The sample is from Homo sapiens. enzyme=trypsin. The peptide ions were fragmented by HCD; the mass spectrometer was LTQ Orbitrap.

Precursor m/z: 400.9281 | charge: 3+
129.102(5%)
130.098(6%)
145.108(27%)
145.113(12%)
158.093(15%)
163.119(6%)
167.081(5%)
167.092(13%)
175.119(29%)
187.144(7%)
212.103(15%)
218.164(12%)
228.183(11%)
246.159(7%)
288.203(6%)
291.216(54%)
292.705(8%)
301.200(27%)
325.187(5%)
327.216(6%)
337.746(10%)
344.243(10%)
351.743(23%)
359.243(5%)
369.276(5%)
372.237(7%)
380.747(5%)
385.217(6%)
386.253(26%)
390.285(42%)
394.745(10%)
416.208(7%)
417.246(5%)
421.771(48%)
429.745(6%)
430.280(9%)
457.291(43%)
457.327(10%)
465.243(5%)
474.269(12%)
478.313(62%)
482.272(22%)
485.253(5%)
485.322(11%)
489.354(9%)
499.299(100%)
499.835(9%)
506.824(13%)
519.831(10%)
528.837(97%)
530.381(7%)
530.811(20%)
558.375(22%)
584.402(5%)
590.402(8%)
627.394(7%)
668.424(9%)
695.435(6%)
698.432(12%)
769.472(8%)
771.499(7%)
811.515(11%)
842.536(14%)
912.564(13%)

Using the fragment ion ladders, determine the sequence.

A neutral mass of 1199.762 Da follows from the precursor at m/z 400.9281 with charge 3+.

The y series is read from the C-terminus and starts from water plus a proton (19.018):
y1 175.119: +156.101 = R
y2 288.203: +113.084 = L/I
y4 499.299: +211.096 = tentatively N + P, order unknown
y5 771.499: +272.200 = K(+144.10)
y6 842.536: +71.037 = A
From the final y ion to the full peptide (MH+): 358.23 = tentatively L/I + T, after taking off the terminal +144.10, order unknown

b ladder as read from the N-terminus, with a proton (1.007) as the base:
b1 246.159: +245.152 = T with the terminal +144.10
b2 359.243: +113.084 = L/I
b3 430.280: +71.037 = A

The steps fix (itraq4)-TLAK(itraq4)[gap 211.096]LR, where a mass stands for residues that they leave open. Read L as L or I.

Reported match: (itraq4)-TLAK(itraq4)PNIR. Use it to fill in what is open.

211.096 = PN (calculated 211.096)
Total: 1199.759 Da calculated, 1199.762 Da from the precursor.

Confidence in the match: 99%
Annotated peaks: y1-NH3 at 158.093, y1 at 175.119, internal PN at 212.103, a1 at 218.164, b1 at 246.159, y2 at 288.203, internal PNI at 325.187, internal AK(itraq4) at 344.243, b4²⁺ at 351.743, b2 at 359.243, y3-NH3 at 385.217, y5²⁺ at 386.253, y6²⁺ at 421.771, b3 at 430.280, b6²⁺ at 457.291, internal LAK(itraq4) at 457.327, y7²⁺ at 478.313, y4-NH3 at 482.272, y4 at 499.299, y5 at 771.499, y6 at 842.536